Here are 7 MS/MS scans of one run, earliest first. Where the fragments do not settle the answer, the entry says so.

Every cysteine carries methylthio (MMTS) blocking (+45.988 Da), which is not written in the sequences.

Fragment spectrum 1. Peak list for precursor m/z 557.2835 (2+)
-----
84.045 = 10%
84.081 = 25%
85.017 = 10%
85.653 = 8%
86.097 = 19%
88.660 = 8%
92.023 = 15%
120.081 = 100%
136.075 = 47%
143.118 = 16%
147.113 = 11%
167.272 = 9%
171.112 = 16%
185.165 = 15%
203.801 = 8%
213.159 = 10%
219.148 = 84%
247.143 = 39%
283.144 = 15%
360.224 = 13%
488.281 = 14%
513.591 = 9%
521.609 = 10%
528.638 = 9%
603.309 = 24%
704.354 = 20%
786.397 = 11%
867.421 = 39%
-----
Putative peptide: not identified

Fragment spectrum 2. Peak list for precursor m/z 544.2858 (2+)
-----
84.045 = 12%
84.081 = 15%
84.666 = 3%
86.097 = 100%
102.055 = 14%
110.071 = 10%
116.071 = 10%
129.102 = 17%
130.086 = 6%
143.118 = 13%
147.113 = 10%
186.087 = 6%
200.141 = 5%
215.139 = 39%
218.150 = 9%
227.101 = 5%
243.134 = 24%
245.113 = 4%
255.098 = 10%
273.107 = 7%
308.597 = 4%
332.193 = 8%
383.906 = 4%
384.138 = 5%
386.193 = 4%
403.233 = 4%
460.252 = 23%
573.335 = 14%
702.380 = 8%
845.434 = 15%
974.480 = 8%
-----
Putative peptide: unidentified

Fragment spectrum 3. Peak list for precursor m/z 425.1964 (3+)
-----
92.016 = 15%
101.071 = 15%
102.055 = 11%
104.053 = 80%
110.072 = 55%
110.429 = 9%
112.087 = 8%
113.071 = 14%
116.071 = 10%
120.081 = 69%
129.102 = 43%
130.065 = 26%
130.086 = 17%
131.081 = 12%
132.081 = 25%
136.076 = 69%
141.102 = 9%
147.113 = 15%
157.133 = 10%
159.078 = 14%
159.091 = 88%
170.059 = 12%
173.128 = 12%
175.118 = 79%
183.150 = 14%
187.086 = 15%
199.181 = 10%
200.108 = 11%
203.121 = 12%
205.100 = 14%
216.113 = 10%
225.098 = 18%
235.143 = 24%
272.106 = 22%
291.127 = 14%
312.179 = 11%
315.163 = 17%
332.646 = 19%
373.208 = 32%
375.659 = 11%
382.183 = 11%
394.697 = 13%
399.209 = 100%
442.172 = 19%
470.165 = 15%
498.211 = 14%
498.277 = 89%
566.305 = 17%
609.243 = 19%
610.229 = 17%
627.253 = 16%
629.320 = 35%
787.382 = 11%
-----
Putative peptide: none found

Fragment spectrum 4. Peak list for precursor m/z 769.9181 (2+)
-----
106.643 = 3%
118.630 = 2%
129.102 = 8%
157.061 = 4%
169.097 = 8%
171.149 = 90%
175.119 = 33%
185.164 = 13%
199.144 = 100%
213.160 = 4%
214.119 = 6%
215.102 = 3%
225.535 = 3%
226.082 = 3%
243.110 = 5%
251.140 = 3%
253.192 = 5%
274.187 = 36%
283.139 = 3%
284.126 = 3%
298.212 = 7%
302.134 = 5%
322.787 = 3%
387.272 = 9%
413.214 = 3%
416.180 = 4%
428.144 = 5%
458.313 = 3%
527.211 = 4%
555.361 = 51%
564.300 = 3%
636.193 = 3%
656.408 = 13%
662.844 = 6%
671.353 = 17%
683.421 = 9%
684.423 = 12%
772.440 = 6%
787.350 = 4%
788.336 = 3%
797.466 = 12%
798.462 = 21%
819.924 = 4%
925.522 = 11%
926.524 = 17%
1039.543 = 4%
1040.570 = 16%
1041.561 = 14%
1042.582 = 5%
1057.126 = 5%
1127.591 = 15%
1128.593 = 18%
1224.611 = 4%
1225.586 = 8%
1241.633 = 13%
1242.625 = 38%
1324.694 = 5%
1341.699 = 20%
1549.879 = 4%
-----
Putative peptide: NIQEQKADPQLVR
Conf.: 45%
Explained peaks:
y2	274.187
y1	175.119
y3	387.272

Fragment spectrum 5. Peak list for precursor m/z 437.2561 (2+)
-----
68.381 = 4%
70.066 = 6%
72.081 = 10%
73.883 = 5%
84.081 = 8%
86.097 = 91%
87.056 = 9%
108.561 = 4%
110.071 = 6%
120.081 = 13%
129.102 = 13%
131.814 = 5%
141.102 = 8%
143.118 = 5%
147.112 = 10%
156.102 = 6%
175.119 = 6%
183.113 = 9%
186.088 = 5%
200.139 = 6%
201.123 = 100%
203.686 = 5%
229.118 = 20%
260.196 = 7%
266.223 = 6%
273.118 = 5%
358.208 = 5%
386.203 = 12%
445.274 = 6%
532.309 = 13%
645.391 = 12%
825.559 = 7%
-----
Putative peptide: DLLSANIK
Conf.: 85%
Modifications: none | Species: Diaphorina citri
Explained peaks:
a2	201.123
L/I immonium	86.097
b2	229.118
y5	532.309
y1-H2O	129.102
y6	645.391
int LSAN	386.203
y1	147.112
N immonium	87.056
K-NH3 immonium	84.081
y2	260.196
y4	445.274
int SAN	273.118
int AN	186.088

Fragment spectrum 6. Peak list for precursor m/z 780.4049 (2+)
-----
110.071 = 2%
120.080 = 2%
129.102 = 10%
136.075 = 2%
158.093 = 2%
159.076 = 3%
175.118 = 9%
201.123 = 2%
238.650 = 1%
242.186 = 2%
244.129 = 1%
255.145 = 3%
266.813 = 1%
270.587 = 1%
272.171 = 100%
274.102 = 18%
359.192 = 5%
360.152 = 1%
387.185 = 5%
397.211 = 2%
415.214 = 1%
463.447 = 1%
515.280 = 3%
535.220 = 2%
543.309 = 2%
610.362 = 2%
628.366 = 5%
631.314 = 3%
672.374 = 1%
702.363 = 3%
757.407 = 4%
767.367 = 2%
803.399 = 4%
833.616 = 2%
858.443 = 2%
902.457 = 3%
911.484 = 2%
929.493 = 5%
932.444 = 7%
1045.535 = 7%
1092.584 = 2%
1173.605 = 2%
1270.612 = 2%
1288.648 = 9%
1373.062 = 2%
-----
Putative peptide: unidentified

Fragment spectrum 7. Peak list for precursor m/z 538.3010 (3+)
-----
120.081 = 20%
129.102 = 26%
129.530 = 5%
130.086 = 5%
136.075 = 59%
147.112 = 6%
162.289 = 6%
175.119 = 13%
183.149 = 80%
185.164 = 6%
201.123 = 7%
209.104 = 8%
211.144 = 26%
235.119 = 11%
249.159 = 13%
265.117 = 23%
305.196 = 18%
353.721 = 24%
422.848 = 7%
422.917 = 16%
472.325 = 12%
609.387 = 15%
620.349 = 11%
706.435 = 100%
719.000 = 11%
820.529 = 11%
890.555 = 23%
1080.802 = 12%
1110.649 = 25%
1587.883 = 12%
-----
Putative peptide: unassigned

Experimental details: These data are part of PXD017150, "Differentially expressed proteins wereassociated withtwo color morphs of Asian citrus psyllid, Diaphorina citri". Source organism: Diaphorina citri. Digestion was done with trypsin. Source instrument: Q Exactive.